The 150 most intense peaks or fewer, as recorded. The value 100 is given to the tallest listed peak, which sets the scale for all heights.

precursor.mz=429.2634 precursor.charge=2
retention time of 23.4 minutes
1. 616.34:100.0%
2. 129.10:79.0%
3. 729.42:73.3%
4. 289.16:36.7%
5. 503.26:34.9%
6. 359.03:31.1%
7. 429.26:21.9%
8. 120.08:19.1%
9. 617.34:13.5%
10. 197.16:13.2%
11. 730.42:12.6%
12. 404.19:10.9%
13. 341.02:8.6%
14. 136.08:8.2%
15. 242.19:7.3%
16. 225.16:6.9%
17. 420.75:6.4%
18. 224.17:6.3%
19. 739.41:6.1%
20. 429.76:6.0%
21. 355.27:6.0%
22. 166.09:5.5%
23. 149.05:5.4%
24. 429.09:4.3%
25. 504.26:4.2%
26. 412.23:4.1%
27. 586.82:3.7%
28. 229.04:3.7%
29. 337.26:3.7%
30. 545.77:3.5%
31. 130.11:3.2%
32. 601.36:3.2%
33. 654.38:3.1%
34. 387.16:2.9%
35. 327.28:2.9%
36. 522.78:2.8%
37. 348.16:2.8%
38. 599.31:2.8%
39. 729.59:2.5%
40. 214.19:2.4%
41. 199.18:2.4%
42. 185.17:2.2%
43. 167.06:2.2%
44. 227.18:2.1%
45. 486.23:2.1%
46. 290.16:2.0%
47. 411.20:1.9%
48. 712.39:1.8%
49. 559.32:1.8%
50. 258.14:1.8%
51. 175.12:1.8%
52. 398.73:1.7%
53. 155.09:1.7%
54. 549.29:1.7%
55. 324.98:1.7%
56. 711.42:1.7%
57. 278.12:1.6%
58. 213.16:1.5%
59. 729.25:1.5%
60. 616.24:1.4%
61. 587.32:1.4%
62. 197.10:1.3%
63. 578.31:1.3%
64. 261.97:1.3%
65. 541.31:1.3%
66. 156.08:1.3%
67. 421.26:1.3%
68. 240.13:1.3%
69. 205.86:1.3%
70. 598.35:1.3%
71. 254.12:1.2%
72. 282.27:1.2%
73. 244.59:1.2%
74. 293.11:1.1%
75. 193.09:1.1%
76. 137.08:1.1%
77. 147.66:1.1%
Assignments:
289.16,y3 +GRG
404.19,y4 +D
503.26,y5 +V
616.34,y6 +I
729.42,y7 +L
242.19,b2 +KL
355.27,b3 +I
387.16,y4-NH3
486.23,y5-NH3
599.31,y6-NH3
711.42,y7-H2O
712.39,y7-NH3
224.17,b2-H2O
225.16,b2-NH3
337.26,b3-H2O
214.19,a2
327.28,a3
420.75,p-NH3++
429.26,p++
185.17,int. IV-CO
199.18,int. LI-CO
213.16,int. IV
227.18,int. LI
421.26,p-NH3++ iso1
429.76,p++ iso1
504.26,y5 iso1
617.34,y6 iso1
730.42,y7 iso1
Sequences that fit:
1) KLIVDGRG (prob. 95%)
Modifications: none | Explained intensity: 60% | Bonds covered: 5 of 7 | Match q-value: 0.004 | Protein: T-complex protein 1 subunit eta (CCT7, Q99832) | Location: 47-54 | Taxon: Homo sapiens | Stretches of unproven order: G6-G8

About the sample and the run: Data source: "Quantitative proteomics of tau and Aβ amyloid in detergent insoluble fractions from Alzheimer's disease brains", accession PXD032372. Sampled organism(s): Homo sapiens. Sample details: material: frontal cortex; clinical group: Alzheimer's disease. The enzyme used for digestion was Lys-N. Mass spectrometer Orbitrap Eclipse, fragmentation HCD.